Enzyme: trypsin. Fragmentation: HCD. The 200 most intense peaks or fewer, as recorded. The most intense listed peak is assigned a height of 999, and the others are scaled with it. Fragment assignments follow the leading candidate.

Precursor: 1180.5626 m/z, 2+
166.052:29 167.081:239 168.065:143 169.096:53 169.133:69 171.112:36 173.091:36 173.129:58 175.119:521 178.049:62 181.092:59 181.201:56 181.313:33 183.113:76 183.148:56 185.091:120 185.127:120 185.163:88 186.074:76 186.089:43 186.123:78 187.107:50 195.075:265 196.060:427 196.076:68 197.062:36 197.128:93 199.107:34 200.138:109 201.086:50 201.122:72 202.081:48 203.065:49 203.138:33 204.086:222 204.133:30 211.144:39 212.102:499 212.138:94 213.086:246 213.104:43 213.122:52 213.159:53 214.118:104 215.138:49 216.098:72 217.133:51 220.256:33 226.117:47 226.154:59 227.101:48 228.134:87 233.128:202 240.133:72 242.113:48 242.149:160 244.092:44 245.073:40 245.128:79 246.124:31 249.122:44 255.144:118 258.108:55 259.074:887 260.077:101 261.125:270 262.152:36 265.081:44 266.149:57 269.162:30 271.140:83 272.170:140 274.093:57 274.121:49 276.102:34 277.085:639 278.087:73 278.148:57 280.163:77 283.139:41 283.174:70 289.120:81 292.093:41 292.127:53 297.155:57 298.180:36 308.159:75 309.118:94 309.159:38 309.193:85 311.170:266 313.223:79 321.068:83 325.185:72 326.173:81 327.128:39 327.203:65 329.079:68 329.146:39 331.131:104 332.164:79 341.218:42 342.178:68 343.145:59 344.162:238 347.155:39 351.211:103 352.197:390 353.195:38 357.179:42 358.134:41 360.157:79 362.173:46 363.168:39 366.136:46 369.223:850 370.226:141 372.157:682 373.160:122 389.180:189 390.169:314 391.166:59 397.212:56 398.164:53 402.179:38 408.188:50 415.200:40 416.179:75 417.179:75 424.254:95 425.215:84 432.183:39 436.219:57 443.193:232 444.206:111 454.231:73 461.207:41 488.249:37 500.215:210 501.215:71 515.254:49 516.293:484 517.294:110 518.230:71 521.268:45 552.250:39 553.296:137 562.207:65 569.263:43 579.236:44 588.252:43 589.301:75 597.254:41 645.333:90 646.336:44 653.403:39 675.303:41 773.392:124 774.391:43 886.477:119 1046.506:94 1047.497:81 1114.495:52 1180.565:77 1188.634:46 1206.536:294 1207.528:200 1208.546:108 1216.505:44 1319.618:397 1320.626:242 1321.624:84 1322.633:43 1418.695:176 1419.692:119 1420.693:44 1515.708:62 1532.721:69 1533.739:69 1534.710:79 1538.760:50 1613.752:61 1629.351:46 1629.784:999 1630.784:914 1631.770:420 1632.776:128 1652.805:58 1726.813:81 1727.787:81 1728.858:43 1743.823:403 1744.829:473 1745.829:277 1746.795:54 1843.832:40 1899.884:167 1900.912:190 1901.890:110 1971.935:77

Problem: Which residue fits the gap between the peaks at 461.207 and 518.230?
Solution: Gap: 57.023 | Match: glycine (G) | Residue mass: 57.021

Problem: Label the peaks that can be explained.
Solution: y1 175.119, y2 272.170, y3 369.223, y4 516.293, y5 645.333, y6 773.392, y7 886.477, y8 1046.506, y9 1206.536, y10 1319.618, y11 1418.695, y12 1532.721, y13 1629.784, y14 1743.823, b2 277.085, b3 390.169, b4 461.207, b5 518.230, y2-NH3 255.144, y3-H2O 351.211, y3-NH3 352.197, y12-NH3 1515.708, y14-NH3 1726.813, b2-CH4SO 213.086, b2-H2O 259.074, b3-CH4SO 326.173, b3-H2O 372.157, b4-H2O 443.193, b5-CH4SO 454.231, b5-H2O 500.215, b6-CH4SO 553.296, a3 362.173, prec 2+ 1180.565, int LA 185.127, int VI-CO 185.163, int VN-CO 186.123, int NP 212.102, int VI 213.159, int VN 214.118, int FP-CO 217.133, int AGV 228.134, int LQ 242.149, int FP 245.128, int IC[Carbamidomethyl]-CO 246.124, int QE 258.108, int M[Oxidation]L 261.125, int GVN 271.140, int IC[Carbamidomethyl] 274.121, int VNP 311.170, int C[Carbamidomethyl]C[Carbamidomethyl] 321.068, int NVI 327.203, int M[Oxidation]LA 332.164, int LAGV 341.218, int FPP 342.178, int C[Carbamidomethyl]LQ 402.179, int PNVI 424.254, int VNPN 425.215, int C[Carbamidomethyl]C[Carbamidomethyl]LQ 562.207, int NP M+1 213.104, b2-H2O M+1 260.077, b2 M+1 278.087, y3 M+1 370.226, b3-H2O M+1 373.160, b5-H2O M+1 501.215, y4 M+1 517.294, y5 M+1 646.336, y6 M+1 774.391, y10 M+1 1320.626, y10 M+2 1321.624, y10 M+3 1322.633, y11 M+1 1419.692, y11 M+2 1420.693, y13 M+1 1630.784, y14 M+1 1744.829, y14 M+2 1745.829

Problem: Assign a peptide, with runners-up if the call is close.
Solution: EM[Oxidation]LAGVNPNVIC[Carbamidomethyl]C[Carbamidomethyl]LQEFPPR - 0.99

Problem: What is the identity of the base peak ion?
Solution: Ion y13 is the peak at m/z 1629.784: the last 13 residues (PNVICCLQEFPPR), charge 1+.